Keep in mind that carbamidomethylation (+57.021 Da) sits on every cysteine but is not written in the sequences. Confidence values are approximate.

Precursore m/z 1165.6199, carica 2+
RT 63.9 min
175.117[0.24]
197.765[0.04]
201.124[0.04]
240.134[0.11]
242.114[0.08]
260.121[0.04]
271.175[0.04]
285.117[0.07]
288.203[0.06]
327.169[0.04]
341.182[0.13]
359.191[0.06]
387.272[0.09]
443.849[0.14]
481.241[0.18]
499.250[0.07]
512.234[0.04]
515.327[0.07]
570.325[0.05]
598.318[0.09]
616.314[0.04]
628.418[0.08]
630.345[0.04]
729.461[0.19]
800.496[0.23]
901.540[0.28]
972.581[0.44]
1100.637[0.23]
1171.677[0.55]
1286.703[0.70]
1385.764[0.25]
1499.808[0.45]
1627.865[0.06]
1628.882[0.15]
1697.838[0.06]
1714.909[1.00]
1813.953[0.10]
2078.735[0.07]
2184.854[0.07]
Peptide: GSLTGTVSQNVDAQATATLQVLR
Estimated probability: 0.99
Share of listed intensity explained: 85%
Bonds covered: 18 of 22
Fragment ions: y16 (1714.91); y12 (1286.70); y11 (1171.68); y14 (1499.81); y9 (972.58); y8 (901.54); y13 (1385.76); y1 (175.12); y10 (1100.64); y7 (800.50); y6 (729.46); b4-H2O (341.18); b3-H2O (240.13); y17 (1813.95); b7-H2O (598.32); y3 (387.27); y5 (628.42); internal TGT-H2O (242.11); b6-H2O (499.25); y4 (515.33); y15 (1627.87); b4 (359.19); y2 (288.20); internal TGT (260.12); internal SL (201.12); y2-NH3 (271.18)

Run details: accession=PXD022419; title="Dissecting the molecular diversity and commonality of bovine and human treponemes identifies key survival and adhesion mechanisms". Conditions of this sample: material: cell pellet. The protease used was trypsin. MS used: Q Exactive.